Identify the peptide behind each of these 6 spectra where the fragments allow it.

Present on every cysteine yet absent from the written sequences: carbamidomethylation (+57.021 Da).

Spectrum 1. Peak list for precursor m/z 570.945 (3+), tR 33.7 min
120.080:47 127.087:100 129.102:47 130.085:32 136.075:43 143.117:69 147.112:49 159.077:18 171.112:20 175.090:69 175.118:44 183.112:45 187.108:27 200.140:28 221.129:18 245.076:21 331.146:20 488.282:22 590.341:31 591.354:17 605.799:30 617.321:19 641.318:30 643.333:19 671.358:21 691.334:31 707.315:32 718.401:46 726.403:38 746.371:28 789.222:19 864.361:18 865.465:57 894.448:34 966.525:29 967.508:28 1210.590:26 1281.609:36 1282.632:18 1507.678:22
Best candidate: AMQVADETFQTWRK
Confidence: 0.98
Peak assignments:
175.090: a2+
865.465: y6+
147.112: y1+
120.080: imm(F)
129.102: y1-H2O+
718.401: y5+
1281.609: y10+
130.085: y1-NH3+
590.341: y4+
641.318: y10++
605.799: y9++
966.525: y7+
746.371: y12-NH3++
1210.590: y9+
331.146: b3+

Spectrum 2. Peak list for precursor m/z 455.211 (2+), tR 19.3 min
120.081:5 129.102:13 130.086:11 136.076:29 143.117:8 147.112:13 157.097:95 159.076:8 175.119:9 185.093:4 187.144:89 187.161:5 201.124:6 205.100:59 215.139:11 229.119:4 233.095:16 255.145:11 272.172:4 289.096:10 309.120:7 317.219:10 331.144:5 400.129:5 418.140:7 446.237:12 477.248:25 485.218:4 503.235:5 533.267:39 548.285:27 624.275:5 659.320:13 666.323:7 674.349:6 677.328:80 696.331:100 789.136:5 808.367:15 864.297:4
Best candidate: TMEACGIK
Confidence: 0.98
Peak assignments:
677.328: y6+
205.100: a2+
548.285: y5+
477.248: y4+
233.095: b2+
808.367: y7+
659.320: y6-H2O+
129.102: y1-H2O+
147.112: y1+
130.086: y1-NH3+
317.219: y3+
289.096: int. ACG
418.140: int. EACG
331.144: int. CGI

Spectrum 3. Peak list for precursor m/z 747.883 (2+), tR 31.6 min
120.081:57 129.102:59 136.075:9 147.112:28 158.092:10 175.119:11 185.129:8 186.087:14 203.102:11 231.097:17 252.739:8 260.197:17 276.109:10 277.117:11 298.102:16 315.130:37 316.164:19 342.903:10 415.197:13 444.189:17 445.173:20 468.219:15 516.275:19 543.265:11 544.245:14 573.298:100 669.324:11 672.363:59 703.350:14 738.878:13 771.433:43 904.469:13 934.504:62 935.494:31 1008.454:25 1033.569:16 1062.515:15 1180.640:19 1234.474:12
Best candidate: QGEFVYVVGPSGAGK
Confidence: 0.99
Peak assignments:
573.298: y7+
934.504: y10+
129.102: y1-H2O+
672.363: y8+
120.081: imm(F)
771.433: y9+
315.130: b3+
147.112: y1+
445.173: b4-NH3+
1180.640: y12+
516.275: y6+
444.189: b4-H2O+
298.102: b3-NH3+
1033.569: y11+
544.245: b5-NH3+
186.087: b2+
738.878: p-H2O++
904.469: b8-H2O+
277.117: int. EF
158.092: a2+
136.075: imm(Y)

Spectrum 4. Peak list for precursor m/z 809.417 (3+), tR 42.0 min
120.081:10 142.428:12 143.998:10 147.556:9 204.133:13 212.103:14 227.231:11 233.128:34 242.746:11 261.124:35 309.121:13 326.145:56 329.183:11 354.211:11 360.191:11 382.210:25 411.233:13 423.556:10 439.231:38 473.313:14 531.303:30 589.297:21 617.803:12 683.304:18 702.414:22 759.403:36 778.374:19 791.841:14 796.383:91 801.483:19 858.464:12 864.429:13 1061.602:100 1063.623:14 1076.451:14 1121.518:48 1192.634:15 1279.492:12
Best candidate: IGEDPNGIPNNLMPYVTQVAVGK
Confidence: 0.90
Peak assignments:
1061.602: y10+
796.383: b8+
326.145: int. PNN
1121.518: b11+
439.231: int. IPNN
261.124: int. PY
233.128: int. PY-CO
531.303: y10++
382.210: int. PNGI
702.414: y7+
589.297: int. PYVTQ
801.483: y8+
778.374: b8-H2O+
683.304: b7+
1192.634: y11+
212.103: int. PN
473.313: y5+
204.133: y2+
329.183: int. VTQ
360.191: int. PYV

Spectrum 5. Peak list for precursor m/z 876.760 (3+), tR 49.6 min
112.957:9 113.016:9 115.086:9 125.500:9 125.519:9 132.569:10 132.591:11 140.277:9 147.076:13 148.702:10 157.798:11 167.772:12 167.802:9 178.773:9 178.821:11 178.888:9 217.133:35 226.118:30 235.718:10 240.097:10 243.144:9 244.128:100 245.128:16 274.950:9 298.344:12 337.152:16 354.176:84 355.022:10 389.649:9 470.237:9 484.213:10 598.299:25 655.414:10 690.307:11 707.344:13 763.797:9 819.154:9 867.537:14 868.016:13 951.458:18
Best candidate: unidentified

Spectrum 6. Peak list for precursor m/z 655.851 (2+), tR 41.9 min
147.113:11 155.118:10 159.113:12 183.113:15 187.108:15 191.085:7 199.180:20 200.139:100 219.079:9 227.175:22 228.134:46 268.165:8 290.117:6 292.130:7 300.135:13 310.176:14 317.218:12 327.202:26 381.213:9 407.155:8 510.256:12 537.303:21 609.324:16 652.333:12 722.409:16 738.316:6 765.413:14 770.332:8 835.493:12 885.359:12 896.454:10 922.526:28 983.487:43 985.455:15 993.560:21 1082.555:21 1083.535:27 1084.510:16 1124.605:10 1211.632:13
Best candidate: VSMASLLVEAYK
Confidence: 0.70
Other contenders: VSMASLIVEAYK [0.20]
Peak assignments, assuming the first:
922.526: y8+
993.560: y9+
609.324: y5+
722.409: y6+
187.108: b2+
310.176: y2+
300.135: b3-H2O+
1211.632: y11+
510.256: y4+
159.113: a2+
835.493: y7+
147.113: y1+
1124.605: y10+
381.213: y3+
290.117: int. SMA

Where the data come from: The proteins were cleaved with trypsin. These are HCD spectra acquired on Q Exactive HF.